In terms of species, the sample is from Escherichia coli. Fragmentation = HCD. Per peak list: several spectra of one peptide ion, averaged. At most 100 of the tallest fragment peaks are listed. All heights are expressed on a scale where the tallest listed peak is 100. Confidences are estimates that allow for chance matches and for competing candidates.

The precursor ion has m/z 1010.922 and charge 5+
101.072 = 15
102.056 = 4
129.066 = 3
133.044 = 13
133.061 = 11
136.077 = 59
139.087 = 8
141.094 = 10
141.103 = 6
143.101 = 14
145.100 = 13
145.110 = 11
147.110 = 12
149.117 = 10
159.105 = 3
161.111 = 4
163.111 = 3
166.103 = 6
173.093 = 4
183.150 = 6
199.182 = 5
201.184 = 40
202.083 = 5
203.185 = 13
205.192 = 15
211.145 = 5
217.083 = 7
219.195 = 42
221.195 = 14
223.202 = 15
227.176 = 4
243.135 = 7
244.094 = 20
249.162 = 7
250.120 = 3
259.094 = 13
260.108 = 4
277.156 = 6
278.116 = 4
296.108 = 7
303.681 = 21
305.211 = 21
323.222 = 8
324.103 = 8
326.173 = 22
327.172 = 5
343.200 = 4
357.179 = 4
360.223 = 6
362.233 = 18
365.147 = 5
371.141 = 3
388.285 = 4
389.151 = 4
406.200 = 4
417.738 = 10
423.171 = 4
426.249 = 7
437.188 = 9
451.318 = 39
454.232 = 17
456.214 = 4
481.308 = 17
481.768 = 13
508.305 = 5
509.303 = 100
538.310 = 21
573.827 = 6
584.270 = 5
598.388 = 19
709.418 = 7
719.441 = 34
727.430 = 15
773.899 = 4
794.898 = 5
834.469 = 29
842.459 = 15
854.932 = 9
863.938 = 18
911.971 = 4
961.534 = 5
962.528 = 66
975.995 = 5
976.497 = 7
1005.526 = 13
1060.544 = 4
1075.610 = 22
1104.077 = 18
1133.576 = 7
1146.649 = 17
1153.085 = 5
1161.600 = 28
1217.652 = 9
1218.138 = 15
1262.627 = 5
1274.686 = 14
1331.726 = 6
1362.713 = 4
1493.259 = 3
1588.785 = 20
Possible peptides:
1) (itraq8)-GFPIDQLATDSNYLEVC(cam)YILLNGEK(itraq8)PTQEQYDEFK(itraq8) 99%
Mods: an iTRAQ 8-plex tag on the N-terminus, carbamidomethylation on C17, an iTRAQ 8-plex tag on K25 and an iTRAQ 8-plex tag on K35
Molecular formula: C207[13C]21H349N52[15N]3O71S
Bonds covered: 18 of 34
Protein: Citrate synthase (gltA, P0ABH7)
Protein positions: 71-105
Residues the ladder does not order: P3-I4, T9-D10, S11-L20, L21-N22, G23-K25, P26-Q28
Peaks accounted for:
451.318 y1
598.388 y2
727.430 y3
842.459 y4
1005.526 y5
1133.576 y6
1262.627 y7
1588.785 y10
794.898 y10++
1104.077 y13++
1217.652 y15++
362.233 b1
509.303 b2
719.441 b4
834.469 b5
962.528 b6
1075.610 b7
1146.649 b8
1362.713 b10
709.418 y3-H2O
481.308 a2
145.100 int(AT-CO)
173.093 int(AT)
183.150 int(PI-CO)
199.182 int(IL-CO)
202.083 int(SN)
211.145 int(PI)
217.083 int(TD)
227.176 int(IL)
243.135 int(LE)
244.094 int(DQ)
249.162 int(YL-CO)
250.120 int(NY-CO)
260.108 int(VC(cam))
277.156 int(YL)
278.116 int(NY)
296.108 int(C(cam)Y-CO)
324.103 int(C(cam)Y)
326.173 int(PID)
327.172 int(PTQ)
357.179 int(IDQ)
365.147 int(SNY)
371.141 int(EVC(cam)-H2O)
389.151 int(EVC(cam))
406.200 int(YLE)
423.171 int(VC(cam)Y)
437.188 int(C(cam)YI)
454.232 int(PIDQ)
456.214 int(PTQE)
584.270 int(PTQEQ)
101.072 imm. Q
102.056 imm. E
133.044 imm. C(cam)
136.077 imm. Y
305.211 tag ion
1218.138 y15++ M+1